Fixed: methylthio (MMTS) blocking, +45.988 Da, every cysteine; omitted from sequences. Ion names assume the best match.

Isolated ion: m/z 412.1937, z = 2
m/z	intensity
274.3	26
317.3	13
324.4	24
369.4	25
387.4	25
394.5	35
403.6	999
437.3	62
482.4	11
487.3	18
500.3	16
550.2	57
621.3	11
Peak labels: 274.3 b3, 324.4 y2, 369.4 b4-H2O, 387.4 b4, 403.6 parent-H2O 2+, 437.3 y3, 482.4 b5-H2O, 550.2 y4
Sequence: DGTLLCR
Confidence: secure
Modified residues: only the fixed ones
Theoretical neutral mass: 822.3728 Da
Precursor mass error: +0.1 ppm
Matched intensity: 93%
Neutral mass: 822.373 Da
Order taken from the database: D1-T3, C6-R7

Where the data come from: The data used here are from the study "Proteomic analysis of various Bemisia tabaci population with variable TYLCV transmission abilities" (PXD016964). The biological source of the sample is Bemisia tabaci. Experimental condition: material: whole adult insects; medium: cotton seedlings. Digestion protease: trypsin. Measured on LTQ Orbitrap Velos. The fragment scans are low resolution (about ±0.5 m/z).